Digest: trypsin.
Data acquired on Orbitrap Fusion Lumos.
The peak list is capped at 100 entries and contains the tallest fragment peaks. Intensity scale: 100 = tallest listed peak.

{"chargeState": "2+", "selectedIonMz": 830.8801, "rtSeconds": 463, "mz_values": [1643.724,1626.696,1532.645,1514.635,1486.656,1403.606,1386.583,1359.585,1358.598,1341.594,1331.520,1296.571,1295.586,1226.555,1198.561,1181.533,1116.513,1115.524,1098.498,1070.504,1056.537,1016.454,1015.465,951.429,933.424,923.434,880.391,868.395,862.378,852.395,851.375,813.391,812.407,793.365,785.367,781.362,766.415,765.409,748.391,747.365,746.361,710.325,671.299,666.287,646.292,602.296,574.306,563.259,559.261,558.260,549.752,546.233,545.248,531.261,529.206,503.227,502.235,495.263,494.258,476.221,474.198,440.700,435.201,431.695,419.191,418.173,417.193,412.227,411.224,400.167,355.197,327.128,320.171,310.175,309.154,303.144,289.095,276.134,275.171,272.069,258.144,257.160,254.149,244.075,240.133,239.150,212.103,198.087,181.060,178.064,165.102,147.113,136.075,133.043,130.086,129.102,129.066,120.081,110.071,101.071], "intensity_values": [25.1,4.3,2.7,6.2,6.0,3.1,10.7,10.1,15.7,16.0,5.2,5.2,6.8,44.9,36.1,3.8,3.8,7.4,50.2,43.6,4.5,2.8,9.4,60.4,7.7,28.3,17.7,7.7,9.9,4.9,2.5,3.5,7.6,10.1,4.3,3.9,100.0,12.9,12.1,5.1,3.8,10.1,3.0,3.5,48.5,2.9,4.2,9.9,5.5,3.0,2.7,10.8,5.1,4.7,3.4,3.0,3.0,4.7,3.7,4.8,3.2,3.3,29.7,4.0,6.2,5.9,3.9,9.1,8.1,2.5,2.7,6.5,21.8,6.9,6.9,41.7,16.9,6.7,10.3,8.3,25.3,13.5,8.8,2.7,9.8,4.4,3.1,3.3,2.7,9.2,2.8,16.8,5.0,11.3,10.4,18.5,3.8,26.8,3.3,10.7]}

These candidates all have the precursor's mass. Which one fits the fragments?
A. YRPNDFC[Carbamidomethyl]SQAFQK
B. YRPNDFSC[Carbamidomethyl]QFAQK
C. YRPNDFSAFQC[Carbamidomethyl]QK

C.

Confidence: very high, 99%
Assigned peaks: immonium Q = 101.071, immonium F = 120.081, y1-18 = 129.102, y1-17 = 130.086, immonium C(cam) = 133.043, immonium Y = 136.075, y1 = 147.113, internal PN = 212.103, y2-18 = 257.160, y2-17 = 258.144, y2 = 275.171, internal FQ = 276.134, internal QC[Carbamidomethyl] = 289.095, b2-17 = 303.144, b2 = 320.171, internal PND = 327.128, y3-18 = 417.193, y3-17 = 418.173, b7-18^2 = 431.695, y3 = 435.201, b7^2 = 440.700, internal PNDF = 474.198, b8^2 = 476.221, b4 = 531.261, y4-18 = 545.248, y4-17 = 546.233, b9^2 = 549.752, y4 = 563.259, b5 = 646.292, y11^2 = 671.299, y5 = 710.325, y6 = 781.362, b6 = 793.365, y7-17 = 851.375, a7 = 852.395, b7-18 = 862.378, y7 = 868.395, b7 = 880.391, a8 = 923.434, b8-18 = 933.424, b8 = 951.429, y8 = 1015.465, a9 = 1070.504, b9 = 1098.498, a10 = 1198.561, b10 = 1226.555, y11 = 1341.594, a11 = 1358.598, b11 = 1386.583, a12 = 1486.656, b12 = 1514.635